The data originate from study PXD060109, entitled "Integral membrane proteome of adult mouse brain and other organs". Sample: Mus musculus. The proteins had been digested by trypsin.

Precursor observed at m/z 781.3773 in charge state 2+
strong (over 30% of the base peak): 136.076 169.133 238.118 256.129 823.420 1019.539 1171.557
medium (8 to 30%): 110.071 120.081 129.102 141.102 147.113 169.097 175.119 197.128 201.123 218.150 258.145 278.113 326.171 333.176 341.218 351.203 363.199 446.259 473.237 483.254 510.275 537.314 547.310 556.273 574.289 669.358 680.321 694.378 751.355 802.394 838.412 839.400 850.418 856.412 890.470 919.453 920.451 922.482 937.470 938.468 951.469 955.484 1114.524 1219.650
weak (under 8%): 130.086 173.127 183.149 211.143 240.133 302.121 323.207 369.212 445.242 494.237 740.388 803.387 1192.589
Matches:
1. GGYLGYTVAWMTSR (prob. 99%)
Modifications: none; Elemental formula: C71H104N18O20S; Theoretical neutral mass: 1560.7395 Da; Share of listed intensity explained: 20%; Bond coverage: 10 of 13; Protein match: Integrin alpha-L (Itgal, P24063); Position in protein: 399-412; Taxon: Mus musculus; Order not shown by the fragments: G1-Y3, T12-S13
Fragment matches: 175.119 y1+ | 363.199 y3+ | 494.237 y4+ | 680.321 y5+ | 751.355 y6+ | 850.418 y7+ | 951.469 y8+ | 1114.524 y9+ | 1171.557 y10+ | 278.113 b3+ | 136.076 imm(Y)
Probable second peptide in the scan: ASGPGLNTTGVPASLPVEFTIDAK [z=3] - 147.113 y1+ | 218.150 y2+ | 333.176 y3+ | 446.259 y4+ | 483.254 b6+ | 547.310 y5+ | 694.378 y6+ | 823.420 y7+ | 856.412 b10+ | 922.482 y8+ | 955.484 b11+ | 1019.539 y9+ | 1219.650 y11+